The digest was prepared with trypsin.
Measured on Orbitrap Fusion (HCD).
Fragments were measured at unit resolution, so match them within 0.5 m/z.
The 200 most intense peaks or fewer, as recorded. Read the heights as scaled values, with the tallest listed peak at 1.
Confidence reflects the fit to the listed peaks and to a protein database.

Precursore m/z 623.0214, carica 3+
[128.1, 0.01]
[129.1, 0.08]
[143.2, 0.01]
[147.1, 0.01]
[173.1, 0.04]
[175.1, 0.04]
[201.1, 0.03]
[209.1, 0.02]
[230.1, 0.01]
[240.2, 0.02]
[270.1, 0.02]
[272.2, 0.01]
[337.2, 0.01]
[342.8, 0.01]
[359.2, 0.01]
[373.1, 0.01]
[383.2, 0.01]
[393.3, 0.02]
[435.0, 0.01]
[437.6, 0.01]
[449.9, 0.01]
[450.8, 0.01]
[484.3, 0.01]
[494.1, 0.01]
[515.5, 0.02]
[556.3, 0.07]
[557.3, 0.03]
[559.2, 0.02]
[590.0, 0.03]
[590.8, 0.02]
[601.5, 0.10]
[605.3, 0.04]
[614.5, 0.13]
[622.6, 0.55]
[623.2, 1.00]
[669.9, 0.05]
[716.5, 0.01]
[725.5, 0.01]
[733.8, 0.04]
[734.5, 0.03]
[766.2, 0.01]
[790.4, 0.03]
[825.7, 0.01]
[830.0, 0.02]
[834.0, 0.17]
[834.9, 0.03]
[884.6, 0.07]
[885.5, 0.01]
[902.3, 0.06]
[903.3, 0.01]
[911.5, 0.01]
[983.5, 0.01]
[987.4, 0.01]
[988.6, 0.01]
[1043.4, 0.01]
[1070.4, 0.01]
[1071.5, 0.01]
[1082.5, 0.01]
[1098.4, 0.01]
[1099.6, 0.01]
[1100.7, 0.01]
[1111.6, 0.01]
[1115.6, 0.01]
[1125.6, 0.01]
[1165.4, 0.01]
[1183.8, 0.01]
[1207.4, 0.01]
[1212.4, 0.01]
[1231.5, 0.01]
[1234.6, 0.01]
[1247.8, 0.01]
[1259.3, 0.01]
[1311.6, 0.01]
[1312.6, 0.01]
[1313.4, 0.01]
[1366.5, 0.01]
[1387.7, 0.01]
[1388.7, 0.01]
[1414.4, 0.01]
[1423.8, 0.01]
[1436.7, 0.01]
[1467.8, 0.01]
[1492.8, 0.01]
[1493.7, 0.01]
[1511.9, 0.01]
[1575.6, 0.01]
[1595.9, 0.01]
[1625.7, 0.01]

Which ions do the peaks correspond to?
175.1 -> y_1, 230.1 -> y_4++, 556.3 -> y_5, 342.8 -> y_6++, 393.3 -> y_7++, 669.9 -> y_12++, 790.4 -> y_14++, 834.0 -> y_15++, 884.6 -> y_16++, 590.0 -> y_16+++, 201.1 -> b_2, 484.3 -> b_9++, 1082.5 -> b_10, 1183.8 -> b_11, 1311.6 -> b_12, 270.1 -> b_3-H2O, 383.2 -> b_4-H2O, 173.1 -> a_2, 373.1 -> a_4, 557.3 -> y_5 isotope, 1312.6 -> b_12 isotope

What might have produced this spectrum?
VTSLQGRPQDTKPGVKR
Estimated confidence: very strong

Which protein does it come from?
RNA-binding protein 33 (Rbm33, Q9CXK9), residues 1008 to 1024.

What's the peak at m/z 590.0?
The peak at m/z 590.0 comes from y_16+++, that is, the last 16 residues (TSLQGRPQDTKPGVKR), charge 3+.